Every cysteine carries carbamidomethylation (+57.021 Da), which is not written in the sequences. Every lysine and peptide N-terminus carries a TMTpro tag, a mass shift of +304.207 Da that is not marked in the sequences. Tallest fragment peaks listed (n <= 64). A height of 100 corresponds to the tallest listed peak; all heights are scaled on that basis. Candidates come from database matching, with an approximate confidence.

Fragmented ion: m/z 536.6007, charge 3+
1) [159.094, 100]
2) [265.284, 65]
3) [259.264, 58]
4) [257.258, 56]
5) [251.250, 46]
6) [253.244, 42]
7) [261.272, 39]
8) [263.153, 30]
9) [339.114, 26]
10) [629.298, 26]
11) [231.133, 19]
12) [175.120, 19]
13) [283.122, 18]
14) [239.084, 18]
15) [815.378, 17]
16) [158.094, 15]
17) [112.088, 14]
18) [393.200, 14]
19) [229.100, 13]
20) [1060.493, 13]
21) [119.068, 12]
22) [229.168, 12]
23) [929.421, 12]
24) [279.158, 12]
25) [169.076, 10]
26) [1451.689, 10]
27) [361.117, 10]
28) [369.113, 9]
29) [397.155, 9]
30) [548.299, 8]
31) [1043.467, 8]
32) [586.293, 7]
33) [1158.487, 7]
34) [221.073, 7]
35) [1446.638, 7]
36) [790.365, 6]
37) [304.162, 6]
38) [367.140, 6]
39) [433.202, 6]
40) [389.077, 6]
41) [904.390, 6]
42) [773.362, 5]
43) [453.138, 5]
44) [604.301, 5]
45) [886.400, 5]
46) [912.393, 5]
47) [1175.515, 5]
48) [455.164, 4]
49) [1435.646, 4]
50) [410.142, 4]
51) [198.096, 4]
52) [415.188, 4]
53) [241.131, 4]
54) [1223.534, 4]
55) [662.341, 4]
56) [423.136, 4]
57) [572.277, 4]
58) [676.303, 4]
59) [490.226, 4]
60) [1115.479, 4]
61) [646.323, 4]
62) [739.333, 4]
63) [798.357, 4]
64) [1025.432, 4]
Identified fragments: [(175.12, "y1 +R"), (304.16, "y2 +E"), (433.20, "y3 +E"), (646.32, "y5 +GR"), (1060.49, "y8 +NNW"), (1175.52, "y9 +D"), (548.30, "b2 +QD"), (662.34, "b3 +N"), (158.09, "y1-NH3"), (415.19, "y3-H2O"), (572.28, "y4-NH3"), (629.30, "y5-NH3"), (815.38, "y6-NH3"), (929.42, "y7-NH3"), (1043.47, "y8-NH3"), (1158.49, "y9-NH3"), (112.09, "imm. R-NH3"), (159.09, "imm. W")]
Best candidate: QDNNWGREER, 99%
PTMs: only the fixed ones
Chemical formula: C60[13C]7H103N21[15N]2O23
Calculated monoisotopic mass: 1606.7773 Da
Error: +1.9 ppm
Order not fixed by the main ion series: N4-W5, G6-R7

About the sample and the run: This sample is of Cricetulus griseus origin. Proteins were digested with trypsin. Mass spectrometer: timsTOF Pro.